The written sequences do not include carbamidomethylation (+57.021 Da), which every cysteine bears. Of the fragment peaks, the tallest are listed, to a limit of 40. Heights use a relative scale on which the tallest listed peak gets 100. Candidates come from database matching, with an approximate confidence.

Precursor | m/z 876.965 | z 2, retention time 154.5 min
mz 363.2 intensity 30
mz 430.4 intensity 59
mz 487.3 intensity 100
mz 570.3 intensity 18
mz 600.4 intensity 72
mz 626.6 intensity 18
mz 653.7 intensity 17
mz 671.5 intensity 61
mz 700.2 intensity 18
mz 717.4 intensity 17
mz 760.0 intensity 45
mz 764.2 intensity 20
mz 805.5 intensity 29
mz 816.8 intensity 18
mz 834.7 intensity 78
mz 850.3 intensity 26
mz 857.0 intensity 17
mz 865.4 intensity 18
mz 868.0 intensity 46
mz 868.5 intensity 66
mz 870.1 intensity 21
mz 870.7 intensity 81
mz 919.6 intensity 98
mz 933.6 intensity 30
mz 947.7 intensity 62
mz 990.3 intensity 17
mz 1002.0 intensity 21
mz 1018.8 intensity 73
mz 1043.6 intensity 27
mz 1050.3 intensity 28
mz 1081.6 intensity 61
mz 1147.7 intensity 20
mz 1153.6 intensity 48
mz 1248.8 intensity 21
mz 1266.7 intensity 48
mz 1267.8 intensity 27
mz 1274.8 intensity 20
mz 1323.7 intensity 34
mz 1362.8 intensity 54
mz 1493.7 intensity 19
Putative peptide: YAGVSQEALYAIGGILK, probability 99%
Formula: C81H129N19O24
Theoretical neutral mass: 1751.9458 Da
Backbone bonds with an ion: 10 of 16
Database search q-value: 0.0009
Source protein: Glutamine synthetase (glnA, A0A975GRT3)
Protein positions: 287-303
Measured neutral mass: 1751.915 Da
Residues the ladder does not order: Y1-A2, G3-V4, S5-Q6, G14-K17
Peak identities: 430.4 [y4], 487.3 [y5], 600.4 [y6], 671.5 [y7], 717.4 [b7-H2O], 760.0 [y15++], 834.7 [y8], 868.5 [prec-H2O++], 919.6 [b9], 947.7 [y9], 1018.8 [y10], 1147.7 [y11], 1153.6 [b11], 1248.8 [b12-H2O], 1266.7 [b12], 1267.8 [b12 isotope], 1323.7 [b13], 1362.8 [y13]

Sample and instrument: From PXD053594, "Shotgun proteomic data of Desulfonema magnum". The origin of the sample is Desulfonema magnum str. Montpellier. The sample: material: cells; medium: 4-hydroxybenzoate; extract: whole-cell lysate, in-solution tryptic digest (shotgun). Proteins were subjected to digestion with trypsin. Data acquired on Bruker Daltonics amaZon series. Fragment masses are of low resolution, good to about 0.5 m/z.